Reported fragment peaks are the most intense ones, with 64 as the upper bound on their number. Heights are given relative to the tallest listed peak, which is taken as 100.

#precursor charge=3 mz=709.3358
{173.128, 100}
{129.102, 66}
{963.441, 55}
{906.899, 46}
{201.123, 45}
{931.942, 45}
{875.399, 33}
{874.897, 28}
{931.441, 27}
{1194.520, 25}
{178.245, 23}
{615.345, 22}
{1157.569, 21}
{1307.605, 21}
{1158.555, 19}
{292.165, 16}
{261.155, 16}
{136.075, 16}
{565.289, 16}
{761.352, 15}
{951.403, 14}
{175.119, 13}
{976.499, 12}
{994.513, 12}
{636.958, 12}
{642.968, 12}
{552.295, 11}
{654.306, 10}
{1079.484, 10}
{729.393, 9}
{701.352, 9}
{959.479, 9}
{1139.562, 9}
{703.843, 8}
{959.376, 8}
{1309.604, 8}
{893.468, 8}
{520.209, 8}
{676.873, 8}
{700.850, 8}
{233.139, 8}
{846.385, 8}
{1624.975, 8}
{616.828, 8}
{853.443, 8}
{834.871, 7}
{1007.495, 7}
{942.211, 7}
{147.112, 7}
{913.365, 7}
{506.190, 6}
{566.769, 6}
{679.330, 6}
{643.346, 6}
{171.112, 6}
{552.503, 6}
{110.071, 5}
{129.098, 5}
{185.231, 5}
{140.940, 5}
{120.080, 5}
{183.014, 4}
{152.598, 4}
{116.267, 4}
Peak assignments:
* 171.112 = int(IG)
* 173.128 = a2
* 175.119 = y1
* 201.123 = b2
* 615.345 = y5
* 654.306 = y10^2
* 703.843 = y11^2
* 729.393 = y6
* 761.352 = y12^2
* 834.871 = y13^2
* 874.897 = y15-64^2
* 875.399 = y15-64^2 isotope
* 906.899 = y15^2
* 931.441 = y16-64^2
* 931.942 = y16-64^2 isotope
* 951.403 = y7
* 963.441 = y16^2
* 1194.520 = y9
* 1307.605 = y10
ID: TVIGSM(ox)DVIDKC(cys)NPETLR (0.90)
Modifications: oxidation on M6 and cysteinylation on C12
Mass error: +0.1 ppm
Explained intensity: 53%
Cleavages seen: 11 of 17

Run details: Species: Prevotella intermedia ATCC 25611 = DSM 20706. Conditions of this sample: strain: ATCC 25611. The digest was prepared with trypsin. Instrument = Orbitrap Fusion Lumos.